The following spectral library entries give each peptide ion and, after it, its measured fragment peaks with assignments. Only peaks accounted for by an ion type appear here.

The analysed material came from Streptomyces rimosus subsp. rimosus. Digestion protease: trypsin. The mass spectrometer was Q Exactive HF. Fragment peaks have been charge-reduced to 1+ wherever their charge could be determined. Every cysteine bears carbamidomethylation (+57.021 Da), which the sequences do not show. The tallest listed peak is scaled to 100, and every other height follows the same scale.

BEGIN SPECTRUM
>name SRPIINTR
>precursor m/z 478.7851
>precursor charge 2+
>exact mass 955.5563
70.066 7 "P immonium" | 74.061 2 "T immonium" | 86.097 5 "L/I immonium"
112.088 4 "R-NH3 immonium" | 158.093 3 "y1-NH3" | 175.120 17 "y1"
183.150 2 "internal PI-CO" | 211.145 1 "internal PI" | 227.115 19 "b2-NH3"
244.141 8 "b2" | 259.141 10 "y2-NH3" | 276.168 2 "y2"
469.781 1 "prec-H2O 2+" | 503.296 3 "y4" | 567.365 2 "b5"
681.404 3 "b6" | 713.433 33 "y6" | 852.509 2 "y7-NH3"
956.566 100 "prec"
END SPECTRUM
Certainty: near certain

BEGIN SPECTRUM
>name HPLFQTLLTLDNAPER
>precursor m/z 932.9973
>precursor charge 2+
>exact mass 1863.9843
175.120 28 "y1" | 183.150 13 "internal PL-CO" | 211.145 17 "internal PL"
235.120 100 "b2" | 283.141 26 "internal NAP" | 330.194 79 "b3-H2O"
384.189 15 "y3-NH3" | 586.296 53 "y5" | 814.404 11 "y7"
915.461 40 "y8" | 1028.543 26 "y9" | 1141.626 23 "y10"
1242.674 37 "y11" | 1261.696 11 "b11-H2O" | 1352.712 11 "y12-H2O"
1370.731 32 "y12" | 1517.799 83 "y13" | 1630.886 80 "y14"
1727.943 14 "y15"
END SPECTRUM
Certainty: near certain